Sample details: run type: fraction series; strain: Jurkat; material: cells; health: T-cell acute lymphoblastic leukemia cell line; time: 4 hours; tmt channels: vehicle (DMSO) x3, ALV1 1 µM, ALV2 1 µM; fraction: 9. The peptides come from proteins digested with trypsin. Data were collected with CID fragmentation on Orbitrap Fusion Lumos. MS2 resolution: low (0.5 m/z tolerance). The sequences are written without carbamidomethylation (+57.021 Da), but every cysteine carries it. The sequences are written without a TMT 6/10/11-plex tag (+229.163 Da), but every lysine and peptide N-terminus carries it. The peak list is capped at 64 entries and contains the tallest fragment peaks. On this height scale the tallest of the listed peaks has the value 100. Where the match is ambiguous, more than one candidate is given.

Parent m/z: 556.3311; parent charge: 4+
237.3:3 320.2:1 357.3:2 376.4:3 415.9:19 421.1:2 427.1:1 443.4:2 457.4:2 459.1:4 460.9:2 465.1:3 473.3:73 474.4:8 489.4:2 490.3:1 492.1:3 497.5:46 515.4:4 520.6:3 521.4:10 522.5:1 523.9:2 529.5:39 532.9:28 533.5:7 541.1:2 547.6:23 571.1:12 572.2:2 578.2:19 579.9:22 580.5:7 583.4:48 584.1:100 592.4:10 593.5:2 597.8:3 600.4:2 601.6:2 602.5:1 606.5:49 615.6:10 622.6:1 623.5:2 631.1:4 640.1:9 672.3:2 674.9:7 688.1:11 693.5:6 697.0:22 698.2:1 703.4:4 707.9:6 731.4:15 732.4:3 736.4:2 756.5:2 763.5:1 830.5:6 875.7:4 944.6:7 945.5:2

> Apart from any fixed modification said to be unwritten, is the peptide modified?
No modification to report.

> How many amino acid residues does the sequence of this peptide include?
The peptide has 14 residues.

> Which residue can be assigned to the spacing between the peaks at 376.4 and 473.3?
A gap of 96.9 fits proline (P), residue mass 97.1.

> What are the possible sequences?
DVASEVNLTAYKPK
Confidence: 0.99

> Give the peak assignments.
473.3,y_2
606.5,b_10-H2O++
583.4,y_6++
497.5,y_4++
529.5,b_8++
532.9,y_5++
697.0,y_8++ or b_11++
579.9,b_9++
415.9,y_3++ or b_6++
731.4,b_5
571.1,b_9-H2O++
688.1,b_11-H2O++ or y_8-H2O++
615.6,b_10++
640.1,y_7++
474.4,y_2 iso1
944.6,b_7
875.7,b_12++
703.4,a_5
515.4,b_3
376.4,y_1
237.3,y_2++
732.4,b_5 iso1
945.5,b_7 iso1